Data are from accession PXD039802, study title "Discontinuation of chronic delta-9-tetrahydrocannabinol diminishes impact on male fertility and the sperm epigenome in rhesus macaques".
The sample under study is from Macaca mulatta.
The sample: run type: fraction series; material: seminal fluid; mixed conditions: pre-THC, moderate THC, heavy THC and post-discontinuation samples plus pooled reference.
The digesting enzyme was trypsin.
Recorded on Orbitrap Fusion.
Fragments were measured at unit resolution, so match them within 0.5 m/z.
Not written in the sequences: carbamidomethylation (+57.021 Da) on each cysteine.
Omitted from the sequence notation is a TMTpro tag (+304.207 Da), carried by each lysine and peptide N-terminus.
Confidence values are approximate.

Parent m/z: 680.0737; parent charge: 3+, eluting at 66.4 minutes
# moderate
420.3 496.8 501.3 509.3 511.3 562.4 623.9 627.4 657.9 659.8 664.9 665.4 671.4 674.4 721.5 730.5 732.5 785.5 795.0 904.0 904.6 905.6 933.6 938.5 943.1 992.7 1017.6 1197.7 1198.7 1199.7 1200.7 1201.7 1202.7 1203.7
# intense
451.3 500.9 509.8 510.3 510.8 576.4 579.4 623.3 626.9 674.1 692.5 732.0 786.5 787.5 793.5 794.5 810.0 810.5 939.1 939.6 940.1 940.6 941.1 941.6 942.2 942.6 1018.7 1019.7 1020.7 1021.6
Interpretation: DGVPLPHPQTLQK (very high, 99%)
Modifications: only the fixed ones
Formula: C80[13C]14H154N20[15N]4O25
Calculated monoisotopic mass: 2037.1868 Da
Explained intensity: 55%
Observed mass: 2037.199 Da
Order taken from the database: G2-V3, P4-L5, P6-H7, P8-Q9
Labelled peaks: 451.3 -> y1 | 579.4 -> y2 | 692.5 -> y3 | 793.5 -> y4 | 1018.7 -> y6 | 509.8 -> y6++ | 626.9 -> y8++ | 732.0 -> y10++ | 810.0 -> y12++ | 420.3 -> b1 | 576.4 -> b3 | 786.5 -> b5 | 1020.7 -> b7 | 623.3 -> b9++ | 674.1 -> b10++ | 730.5 -> b11++ | 562.4 -> y2-NH3 | 904.6 -> y5-NH3 | 664.9 -> b10-H2O++ | 721.5 -> b11-H2O++ | 785.5 -> b12-H2O++ | 992.7 -> a7 | 787.5 -> b5 M+1 | 1019.7 -> y6 M+1 | 1021.6 -> b7 M+1